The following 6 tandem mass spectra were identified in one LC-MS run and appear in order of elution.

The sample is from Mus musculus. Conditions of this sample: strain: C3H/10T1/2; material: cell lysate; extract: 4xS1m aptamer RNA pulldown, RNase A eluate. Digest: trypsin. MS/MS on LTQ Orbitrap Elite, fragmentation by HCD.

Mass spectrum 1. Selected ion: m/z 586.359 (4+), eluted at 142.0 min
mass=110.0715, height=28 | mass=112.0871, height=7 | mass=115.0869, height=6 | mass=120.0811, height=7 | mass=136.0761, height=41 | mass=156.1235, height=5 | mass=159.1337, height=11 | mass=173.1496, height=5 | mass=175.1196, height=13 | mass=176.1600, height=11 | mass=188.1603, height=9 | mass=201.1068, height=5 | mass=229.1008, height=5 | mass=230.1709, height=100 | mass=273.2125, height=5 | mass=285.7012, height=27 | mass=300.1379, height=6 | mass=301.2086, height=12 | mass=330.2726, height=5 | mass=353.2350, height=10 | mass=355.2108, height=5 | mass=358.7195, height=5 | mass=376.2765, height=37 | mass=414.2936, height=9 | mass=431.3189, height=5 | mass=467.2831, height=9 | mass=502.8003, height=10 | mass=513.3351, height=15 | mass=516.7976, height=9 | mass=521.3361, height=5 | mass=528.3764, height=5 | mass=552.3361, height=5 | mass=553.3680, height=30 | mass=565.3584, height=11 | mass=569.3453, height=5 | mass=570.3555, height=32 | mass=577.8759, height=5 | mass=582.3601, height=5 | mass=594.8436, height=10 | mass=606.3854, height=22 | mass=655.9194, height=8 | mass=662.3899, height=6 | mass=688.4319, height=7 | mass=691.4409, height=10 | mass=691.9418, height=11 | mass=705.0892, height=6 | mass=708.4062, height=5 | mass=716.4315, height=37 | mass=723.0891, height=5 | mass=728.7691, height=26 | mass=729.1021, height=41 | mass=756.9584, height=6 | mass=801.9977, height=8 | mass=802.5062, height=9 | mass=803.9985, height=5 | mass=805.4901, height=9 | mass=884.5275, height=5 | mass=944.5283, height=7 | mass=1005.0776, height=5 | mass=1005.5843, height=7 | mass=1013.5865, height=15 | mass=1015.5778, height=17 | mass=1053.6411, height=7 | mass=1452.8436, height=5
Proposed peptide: [+229.1629]-ALRYPMAVGLNK[+229.1629]GHK[+229.1629]
Assignment confidence: 0.99
Close rivals: nothing close
Modified residues: a TMT 6/10/11-plex tag on the N-terminus, a TMT 6/10/11-plex tag on K12 and a TMT 6/10/11-plex tag on K15 | Taxon: Mus musculus
What each peak is: 376.2765 is y1 +K[+229.1629] | 513.3351 is y2 +H | 570.3555 is y3 +G | 521.3361 is y5^2+ +NK[+229.1629] | 577.8759 is y6^2+ +L | 606.3854 is y7^2+ +G | 655.9194 is y8^2+ +V | 691.4409 is y9^2+ +A | 756.9584 is y10^2+ +M | 805.4901 is y11^2+ +P | 301.2086 is b1 +[+229.1629]-A | 414.2936 is b2 +L | 285.7012 is b3^2+ +R | 516.7976 is b7^2+ | 594.8436 is b9^2+ +VG | 708.4062 is b11^2+ +LN | 553.3680 is b3-NH3 | 716.4315 is b4-NH3 | 358.7195 is b4-NH3^2+ | 944.5283 is b6-NH3 | 273.2125 is a1 | 201.1068 is internal-PM-CO | 229.1008 is internal-PM | 300.1379 is internal-PMA | 110.0715 is imm(H) | 112.0871 is imm(R-NH3) | 136.0761 is imm(Y) | 230.1709 is intact tag | 691.9418 is y9^2+ isotope

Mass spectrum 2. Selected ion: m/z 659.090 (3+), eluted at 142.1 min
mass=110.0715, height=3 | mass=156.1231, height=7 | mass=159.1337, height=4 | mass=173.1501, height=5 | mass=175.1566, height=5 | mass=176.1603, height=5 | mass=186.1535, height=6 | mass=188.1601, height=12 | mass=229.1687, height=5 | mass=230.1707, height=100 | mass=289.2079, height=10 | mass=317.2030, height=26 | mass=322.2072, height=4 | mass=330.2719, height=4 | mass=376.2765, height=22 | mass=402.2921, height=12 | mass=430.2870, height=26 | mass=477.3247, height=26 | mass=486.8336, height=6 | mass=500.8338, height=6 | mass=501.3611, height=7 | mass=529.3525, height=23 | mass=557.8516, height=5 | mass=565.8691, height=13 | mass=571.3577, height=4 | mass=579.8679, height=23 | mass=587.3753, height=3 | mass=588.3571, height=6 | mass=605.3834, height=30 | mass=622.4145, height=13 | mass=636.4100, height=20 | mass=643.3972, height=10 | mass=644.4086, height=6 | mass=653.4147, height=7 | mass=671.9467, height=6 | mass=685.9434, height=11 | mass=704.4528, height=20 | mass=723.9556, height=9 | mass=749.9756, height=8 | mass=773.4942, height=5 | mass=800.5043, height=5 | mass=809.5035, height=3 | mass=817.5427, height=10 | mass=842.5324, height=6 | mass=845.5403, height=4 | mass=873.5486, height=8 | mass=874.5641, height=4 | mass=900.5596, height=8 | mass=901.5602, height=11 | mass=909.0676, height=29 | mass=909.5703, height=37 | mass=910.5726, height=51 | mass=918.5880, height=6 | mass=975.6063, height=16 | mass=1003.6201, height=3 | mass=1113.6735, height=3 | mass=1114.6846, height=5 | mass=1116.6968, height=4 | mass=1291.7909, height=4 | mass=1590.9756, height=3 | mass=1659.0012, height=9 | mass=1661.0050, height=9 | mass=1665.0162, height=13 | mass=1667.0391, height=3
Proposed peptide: [+229.1629]-SLVNK[+229.1629]GTLVQTK[+229.1629]
Assignment confidence: 0.99
Close rivals: nothing close
Modified residues: a TMT 6/10/11-plex tag on the N-terminus, a TMT 6/10/11-plex tag on K5 and a TMT 6/10/11-plex tag on K12 | Taxon: Mus musculus
What each peak is: 376.2765 is y1 +K[+229.1629] | 477.3247 is y2 +T | 605.3834 is y3 +Q | 704.4528 is y4 +V | 817.5427 is y5 +L | 918.5880 is y6 +T | 975.6063 is y7 +G | 723.9556 is y9^2+ +NK[+229.1629] | 773.4942 is y10^2+ +V | 317.2030 is b1 +[+229.1629]-S | 430.2870 is b2 +L | 529.3525 is b3 +V | 643.3972 is b4 +N | 500.8338 is b5^2+ +K[+229.1629] | 579.8679 is b7^2+ +GT | 636.4100 is b8^2+ +L | 685.9434 is b9^2+ +V | 749.9756 is b10^2+ +Q | 800.5043 is b11^2+ +T | 587.3753 is y3-H2O | 588.3571 is y3-NH3 | 901.5602 is y6-NH3 | 571.3577 is b7-NH3^2+ | 289.2079 is a1 | 402.2921 is a2 | 501.3611 is a3 | 653.4147 is precursor-NH3^3+ | 230.1707 is intact tag

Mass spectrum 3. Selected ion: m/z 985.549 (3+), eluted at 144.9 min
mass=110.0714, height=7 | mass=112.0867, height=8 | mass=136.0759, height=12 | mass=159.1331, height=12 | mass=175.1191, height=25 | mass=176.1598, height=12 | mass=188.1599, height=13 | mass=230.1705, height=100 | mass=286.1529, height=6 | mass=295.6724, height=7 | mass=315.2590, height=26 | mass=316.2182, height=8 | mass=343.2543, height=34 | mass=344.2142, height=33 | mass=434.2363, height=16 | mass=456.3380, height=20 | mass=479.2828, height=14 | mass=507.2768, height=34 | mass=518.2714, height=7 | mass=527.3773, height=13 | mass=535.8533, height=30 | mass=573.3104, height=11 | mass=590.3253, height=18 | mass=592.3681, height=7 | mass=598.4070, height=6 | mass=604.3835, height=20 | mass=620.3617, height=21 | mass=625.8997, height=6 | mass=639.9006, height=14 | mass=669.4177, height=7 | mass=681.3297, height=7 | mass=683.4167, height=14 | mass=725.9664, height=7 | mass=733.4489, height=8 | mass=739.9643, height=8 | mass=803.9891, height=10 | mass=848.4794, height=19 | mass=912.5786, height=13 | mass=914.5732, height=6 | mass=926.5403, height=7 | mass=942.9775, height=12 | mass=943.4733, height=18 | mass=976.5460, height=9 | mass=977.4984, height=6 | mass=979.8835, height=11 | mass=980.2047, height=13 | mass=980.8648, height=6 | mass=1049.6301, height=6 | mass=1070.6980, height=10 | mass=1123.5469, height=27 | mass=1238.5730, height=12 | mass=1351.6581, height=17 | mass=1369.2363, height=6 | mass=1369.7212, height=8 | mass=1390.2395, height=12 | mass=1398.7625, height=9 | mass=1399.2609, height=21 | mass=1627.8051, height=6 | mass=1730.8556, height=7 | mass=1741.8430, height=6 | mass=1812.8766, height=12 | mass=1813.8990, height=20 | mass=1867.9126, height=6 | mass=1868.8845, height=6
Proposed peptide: [+229.1629]-IIAAK[+229.1629]DHASIQMNVAEVDRTTGR
Assignment confidence: 0.99
Close rivals: nothing close
Modified residues: a TMT 6/10/11-plex tag on the N-terminus and a TMT 6/10/11-plex tag on K5
What each peak is: 175.1191 is y1 +R | 434.2363 is y4 +TTG | 295.6724 is y5^2+ +R | 942.9775 is y17^2+ | 343.2543 is b1 +[+229.1629]-I | 456.3380 is b2 +I | 527.3773 is b3 +A | 598.4070 is b4 +A | 1070.6980 is b6 +K[+229.1629]D | 535.8533 is b6^2+ | 604.3835 is b7^2+ +H | 639.9006 is b8^2+ +A | 683.4167 is b9^2+ +S | 739.9643 is b10^2+ +I | 803.9891 is b11^2+ +Q | 573.3104 is y5-NH3 | 1730.8556 is y16-NH3 | 1867.9126 is y17-NH3 | 315.2590 is a1 | 110.0714 is imm(H) | 112.0867 is imm(R-NH3) | 230.1705 is intact tag | 943.4733 is y17^2+ isotope

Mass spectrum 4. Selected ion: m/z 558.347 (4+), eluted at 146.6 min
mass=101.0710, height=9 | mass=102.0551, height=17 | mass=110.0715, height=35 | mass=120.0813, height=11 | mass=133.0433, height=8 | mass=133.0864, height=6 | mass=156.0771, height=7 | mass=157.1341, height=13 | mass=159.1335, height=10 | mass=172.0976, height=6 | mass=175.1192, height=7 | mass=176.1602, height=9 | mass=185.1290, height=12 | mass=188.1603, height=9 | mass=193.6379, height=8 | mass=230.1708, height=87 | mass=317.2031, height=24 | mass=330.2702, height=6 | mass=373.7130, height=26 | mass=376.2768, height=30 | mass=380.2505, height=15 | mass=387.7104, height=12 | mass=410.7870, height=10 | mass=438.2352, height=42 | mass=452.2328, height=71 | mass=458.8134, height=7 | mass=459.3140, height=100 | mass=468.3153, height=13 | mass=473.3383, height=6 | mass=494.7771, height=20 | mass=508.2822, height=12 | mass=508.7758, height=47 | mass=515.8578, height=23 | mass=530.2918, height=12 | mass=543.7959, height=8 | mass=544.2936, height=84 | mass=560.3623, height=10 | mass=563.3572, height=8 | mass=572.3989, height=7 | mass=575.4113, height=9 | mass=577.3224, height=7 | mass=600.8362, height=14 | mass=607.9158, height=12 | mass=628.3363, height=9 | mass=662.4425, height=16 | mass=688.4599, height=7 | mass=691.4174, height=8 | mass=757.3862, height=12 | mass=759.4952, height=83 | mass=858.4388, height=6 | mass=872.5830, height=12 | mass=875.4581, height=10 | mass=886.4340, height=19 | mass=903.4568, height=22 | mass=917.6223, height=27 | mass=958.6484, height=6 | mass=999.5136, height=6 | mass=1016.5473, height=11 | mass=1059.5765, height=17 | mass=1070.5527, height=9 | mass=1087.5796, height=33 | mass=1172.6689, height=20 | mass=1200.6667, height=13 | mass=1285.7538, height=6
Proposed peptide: [+229.1629]-RVC[+57.0215]EEIAIIPSK[+229.1629]K[+229.1629]
Assignment confidence: 0.99
Close rivals: nothing close
Modified residues: a TMT 6/10/11-plex tag on the N-terminus, carbamidomethylation on C3, a TMT 6/10/11-plex tag on K12 and a TMT 6/10/11-plex tag on K13 | Taxon: Mus musculus
What each peak is: 376.2768 is y1 +K[+229.1629] | 410.7870 is y3^2+ +SK[+229.1629] | 917.6223 is y4 +P | 459.3140 is y4^2+ | 515.8578 is y5^2+ +I | 572.3989 is y6^2+ +I | 607.9158 is y7^2+ +A | 193.6379 is b1^2+ +[+229.1629]-R | 387.7104 is b4^2+ +VC[+57.0215]E | 903.4568 is b5 +E | 452.2328 is b5^2+ | 1016.5473 is b6 +I | 508.7758 is b6^2+ | 1087.5796 is b7 +A | 544.2936 is b7^2+ | 1200.6667 is b8 +I | 600.8362 is b8^2+ | 468.3153 is b2-NH3 | 757.3862 is b4-NH3 | 886.4340 is b5-NH3 | 999.5136 is b6-NH3 | 1070.5527 is b7-NH3 | 875.4581 is a5 | 1172.6689 is a8 | 157.1341 is internal-IA-CO | 185.1290 is internal-IA | 102.0551 is imm(E) | 133.0433 is imm(C(cam)) | 230.1708 is intact tag

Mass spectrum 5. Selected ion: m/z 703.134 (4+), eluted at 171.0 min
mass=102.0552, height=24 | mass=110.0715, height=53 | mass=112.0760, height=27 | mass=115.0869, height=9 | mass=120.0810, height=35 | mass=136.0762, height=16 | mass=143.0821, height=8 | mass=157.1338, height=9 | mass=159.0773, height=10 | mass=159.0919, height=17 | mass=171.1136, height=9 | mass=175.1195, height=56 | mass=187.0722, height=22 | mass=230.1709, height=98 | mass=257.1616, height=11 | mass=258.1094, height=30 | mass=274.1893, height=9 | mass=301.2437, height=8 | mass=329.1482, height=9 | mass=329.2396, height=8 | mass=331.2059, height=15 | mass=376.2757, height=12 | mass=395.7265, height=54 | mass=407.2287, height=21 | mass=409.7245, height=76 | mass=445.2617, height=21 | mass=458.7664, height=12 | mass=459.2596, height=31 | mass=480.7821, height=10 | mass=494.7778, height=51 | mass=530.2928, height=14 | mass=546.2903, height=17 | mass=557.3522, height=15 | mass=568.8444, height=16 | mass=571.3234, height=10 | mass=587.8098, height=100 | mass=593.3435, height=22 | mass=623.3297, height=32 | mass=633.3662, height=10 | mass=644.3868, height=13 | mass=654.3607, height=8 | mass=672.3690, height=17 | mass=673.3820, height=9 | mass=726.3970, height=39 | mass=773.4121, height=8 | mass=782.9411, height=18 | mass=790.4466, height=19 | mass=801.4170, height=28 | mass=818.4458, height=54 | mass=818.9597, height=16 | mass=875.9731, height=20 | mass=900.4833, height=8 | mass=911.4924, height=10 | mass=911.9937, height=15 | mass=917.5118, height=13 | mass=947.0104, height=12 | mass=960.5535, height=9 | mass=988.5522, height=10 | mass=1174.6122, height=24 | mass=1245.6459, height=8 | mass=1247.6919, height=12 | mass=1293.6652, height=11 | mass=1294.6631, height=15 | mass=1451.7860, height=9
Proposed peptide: [+229.1629]-RMATEVAADALGEEWK[+229.1629]GYVVR
Assignment confidence: 0.99
Close rivals: nothing close
Modified residues: a TMT 6/10/11-plex tag on the N-terminus and a TMT 6/10/11-plex tag on K16 | Taxon: Mus musculus
What each peak is: 175.1195 is y1 +R | 274.1893 is y2 +V | 593.3435 is y5 +GYV | 568.8444 is y7^2+ +WK[+229.1629] | 633.3662 is y8^2+ +E | 1451.7860 is y10 +GE | 726.3970 is y10^2+ | 782.9411 is y11^2+ +L | 875.9731 is y13^2+ +DA | 911.4924 is y14^2+ +A | 947.0104 is y15^2+ +A | 818.4458 is b5 | 409.7245 is b5^2+ | 917.5118 is b6 +V | 459.2596 is b6^2+ | 988.5522 is b7 +A | 494.7778 is b7^2+ | 530.2928 is b8^2+ +A | 1174.6122 is b9 +D | 587.8098 is b9^2+ | 1245.6459 is b10 +A | 623.3297 is b10^2+ | 257.1616 is y2-NH3 | 571.3234 is b3-NH3 | 672.3690 is b4-NH3 | 801.4170 is b5-NH3 | 900.4833 is b6-NH3 | 790.4466 is a5 | 960.5535 is a7 | 115.0869 is internal-AA-CO | 143.0821 is internal-AA | 159.0773 is internal-AD-CO | 171.1136 is internal-VA | 187.0722 is internal-AD | 258.1094 is internal-AAD | 329.1482 is internal-AADA | 102.0552 is imm(E) | 136.0762 is imm(Y) | 159.0919 is imm(W) | 230.1709 is intact tag | 911.9937 is y14^2+ isotope

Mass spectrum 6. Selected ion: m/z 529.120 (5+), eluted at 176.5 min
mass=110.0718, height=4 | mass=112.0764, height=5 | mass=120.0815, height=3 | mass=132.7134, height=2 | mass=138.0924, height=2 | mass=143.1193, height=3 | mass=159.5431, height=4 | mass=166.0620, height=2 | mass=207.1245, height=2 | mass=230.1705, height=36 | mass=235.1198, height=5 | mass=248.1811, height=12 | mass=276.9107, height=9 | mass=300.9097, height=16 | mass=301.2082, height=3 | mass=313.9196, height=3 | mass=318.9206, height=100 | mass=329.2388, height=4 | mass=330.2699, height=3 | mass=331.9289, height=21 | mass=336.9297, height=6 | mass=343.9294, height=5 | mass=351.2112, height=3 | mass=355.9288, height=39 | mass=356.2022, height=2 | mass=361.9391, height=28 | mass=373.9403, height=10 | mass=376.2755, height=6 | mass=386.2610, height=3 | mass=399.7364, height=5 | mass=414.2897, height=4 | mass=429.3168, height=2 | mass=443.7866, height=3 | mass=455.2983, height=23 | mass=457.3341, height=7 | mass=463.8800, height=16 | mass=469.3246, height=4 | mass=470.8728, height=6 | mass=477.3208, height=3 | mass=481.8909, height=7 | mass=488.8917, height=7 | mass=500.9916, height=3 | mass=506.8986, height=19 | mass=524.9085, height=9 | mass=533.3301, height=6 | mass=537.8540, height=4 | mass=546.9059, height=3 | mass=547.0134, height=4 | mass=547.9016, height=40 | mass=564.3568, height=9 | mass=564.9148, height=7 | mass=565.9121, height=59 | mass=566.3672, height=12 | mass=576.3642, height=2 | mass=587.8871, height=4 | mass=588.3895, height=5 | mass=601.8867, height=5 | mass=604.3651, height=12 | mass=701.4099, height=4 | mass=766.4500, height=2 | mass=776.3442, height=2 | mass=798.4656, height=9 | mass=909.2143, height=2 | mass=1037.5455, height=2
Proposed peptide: [+229.1629]-VFGALK[+229.1629]GAVDGGLSIPHSTK[+229.1629]
Assignment confidence: 0.90
Close rivals: nothing close
Modified residues: a TMT 6/10/11-plex tag on the N-terminus, a TMT 6/10/11-plex tag on K6 and a TMT 6/10/11-plex tag on K20 | Taxon: Mus musculus
What each peak is: 376.2755 is y1 +K[+229.1629] | 477.3208 is y2 +T | 564.3568 is y3 +S | 701.4099 is y4 +H | 351.2112 is y4^2+ | 798.4656 is y5 +P | 399.7364 is y5^2+ | 329.2388 is b1 +[+229.1629]-V | 533.3301 is b3 +FG | 604.3651 is b4 +A | 537.8540 is b6^2+ +LK[+229.1629] | 566.3672 is b7^2+ +G | 601.8867 is b8^2+ +A | 110.0718 is imm(H) | 120.0815 is imm(F) | 230.1705 is intact tag